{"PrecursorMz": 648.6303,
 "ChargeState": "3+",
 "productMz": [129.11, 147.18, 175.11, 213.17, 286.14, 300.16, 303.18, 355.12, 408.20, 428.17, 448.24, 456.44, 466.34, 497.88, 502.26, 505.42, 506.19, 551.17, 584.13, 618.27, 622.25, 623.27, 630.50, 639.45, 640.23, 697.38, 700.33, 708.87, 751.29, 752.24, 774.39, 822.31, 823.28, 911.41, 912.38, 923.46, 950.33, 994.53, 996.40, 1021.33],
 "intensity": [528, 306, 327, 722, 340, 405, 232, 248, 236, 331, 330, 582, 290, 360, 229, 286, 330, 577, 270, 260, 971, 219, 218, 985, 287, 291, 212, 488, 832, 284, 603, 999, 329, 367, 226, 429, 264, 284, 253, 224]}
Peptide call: IKADPDGPEAQAEACSGER
ID confidence: almost certain, 99%
Next best: none
Modifications: none
Calculated mass: 1942.8691 Da
Error: +0.0 ppm
Intensity explained: 44%
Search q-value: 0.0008
Observed mass: 1942.869 Da
Annotation: 175.11 y1 | 428.17 b4 | 448.24 y4 | 497.88 b10²⁺ | 502.26 y10-H2O²⁺ | 551.17 y5 | 622.25 y6 | 697.38 b7 | 751.29 y7 | 752.24 y7 iso1 | 822.31 y8 | 823.28 y8 iso1 | 923.46 b9 | 950.33 y9 | 994.53 b10 | 1021.33 y10

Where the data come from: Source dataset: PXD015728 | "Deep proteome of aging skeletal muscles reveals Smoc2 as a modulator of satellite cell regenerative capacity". Sample species: Homo sapiens. The sample was digested using trypsin. Which instrument? Orbitrap Fusion Lumos. Low-resolution MS/MS; allow 0.5 m/z on fragment masses.